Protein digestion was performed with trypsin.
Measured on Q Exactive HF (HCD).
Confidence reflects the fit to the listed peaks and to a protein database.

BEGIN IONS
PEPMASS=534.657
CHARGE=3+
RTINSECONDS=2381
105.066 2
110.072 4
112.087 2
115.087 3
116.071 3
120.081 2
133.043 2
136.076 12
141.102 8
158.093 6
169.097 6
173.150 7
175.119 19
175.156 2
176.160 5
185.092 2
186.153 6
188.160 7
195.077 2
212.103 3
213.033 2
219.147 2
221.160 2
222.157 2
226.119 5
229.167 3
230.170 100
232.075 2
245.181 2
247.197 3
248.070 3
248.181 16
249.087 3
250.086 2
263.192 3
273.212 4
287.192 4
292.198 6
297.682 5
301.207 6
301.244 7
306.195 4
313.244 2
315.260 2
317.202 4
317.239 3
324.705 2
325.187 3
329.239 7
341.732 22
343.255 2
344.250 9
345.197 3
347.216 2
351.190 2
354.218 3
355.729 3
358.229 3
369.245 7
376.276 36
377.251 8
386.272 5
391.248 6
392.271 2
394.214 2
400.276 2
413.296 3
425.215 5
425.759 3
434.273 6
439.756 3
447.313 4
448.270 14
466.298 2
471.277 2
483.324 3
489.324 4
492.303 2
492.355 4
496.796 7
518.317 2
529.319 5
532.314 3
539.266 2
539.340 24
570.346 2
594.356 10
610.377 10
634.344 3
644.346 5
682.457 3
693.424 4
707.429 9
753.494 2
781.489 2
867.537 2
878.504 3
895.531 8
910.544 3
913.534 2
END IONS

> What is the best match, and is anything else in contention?
(+229.16)-RPQVANPAYK(+229.16) 99%

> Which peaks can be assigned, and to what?
112.09 -> imm. R-NH3; 136.08 -> imm. Y; 230.17 -> tag ion; 297.68 -> b3-NH3++; 306.20 -> b3++; 325.19 -> internal PQV; 347.22 -> b4-NH3++; 354.22 -> y4++; 355.73 -> b4++; 376.28 -> y1+; 386.27 -> b1+; 391.25 -> b5++; 439.76 -> b6-NH3++; 448.27 -> b6++; 466.30 -> b2-NH3+; 483.32 -> b2+; 496.80 -> b7++; 532.31 -> b8++; 539.34 -> y2+; 594.36 -> b3-NH3+; 610.38 -> y3+; 693.42 -> b4-NH3+; 707.43 -> y4+; 753.49 -> a5+; 781.49 -> b5+; 867.54 -> a6+; 878.50 -> b6-NH3+; 895.53 -> b6+

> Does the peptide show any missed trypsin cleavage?
No.

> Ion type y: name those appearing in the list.
y1, y2, y3 and y4.

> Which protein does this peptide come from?
Calnexin (EMIHUDRAFT_435301, R1CQD6), residues 330 to 339; the same sequence is also encoded elsewhere (other genes: 3).